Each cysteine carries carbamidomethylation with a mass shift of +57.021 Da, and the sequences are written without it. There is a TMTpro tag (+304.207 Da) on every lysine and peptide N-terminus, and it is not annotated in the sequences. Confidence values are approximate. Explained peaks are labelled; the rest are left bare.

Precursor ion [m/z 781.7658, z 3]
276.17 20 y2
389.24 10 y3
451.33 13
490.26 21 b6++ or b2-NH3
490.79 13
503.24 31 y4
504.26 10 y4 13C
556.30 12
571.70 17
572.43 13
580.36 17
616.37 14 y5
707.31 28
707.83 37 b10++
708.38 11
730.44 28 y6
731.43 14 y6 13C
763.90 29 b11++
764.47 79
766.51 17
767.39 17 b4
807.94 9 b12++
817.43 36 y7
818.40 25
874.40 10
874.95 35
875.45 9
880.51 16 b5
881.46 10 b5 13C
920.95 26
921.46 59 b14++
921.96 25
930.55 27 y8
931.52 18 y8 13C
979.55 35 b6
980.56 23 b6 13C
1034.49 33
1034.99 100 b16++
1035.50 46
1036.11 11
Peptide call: SDFLLVYGDVISNINITR (confidence 99%)
Modified residues: only the fixed ones | Molecular formula: C100[13C]7H172N24[15N]2O32 | Calculated monoisotopic mass: 2342.2807 Da | Precursor mass error: -2.2 ppm | Organism: Homo sapiens | Measured neutral mass: 2342.276 Da | Order not fixed by the main ion series: S1-L4, Y7-V10, T17-R18

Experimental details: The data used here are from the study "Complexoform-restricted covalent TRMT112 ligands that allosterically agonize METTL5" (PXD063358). Species of origin: Homo sapiens. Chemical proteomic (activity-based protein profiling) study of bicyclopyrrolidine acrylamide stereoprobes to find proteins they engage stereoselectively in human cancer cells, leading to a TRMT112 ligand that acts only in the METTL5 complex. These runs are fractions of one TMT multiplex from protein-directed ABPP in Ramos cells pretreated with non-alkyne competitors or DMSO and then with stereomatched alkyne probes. Experimental condition: strain: Ramos; material: cells; extract: streptavidin enrichment of probe-labelled proteins (protein-directed ABPP); method: TMT multiplex, MS3, Orbitrap; multiplexed conditions: DMSO or competitors FWG-1A, FWG-1B, FWG-2A, FWG-2B (50 µM, 3 h) followed by alkyne probes FWG-3A, FWG-3B, FWG-4A, FWG-4B (10 µM, 1 h); fraction: 10. Digestion protease: trypsin. Dissociation method: CID. Fragment tolerance: 0.5 m/z.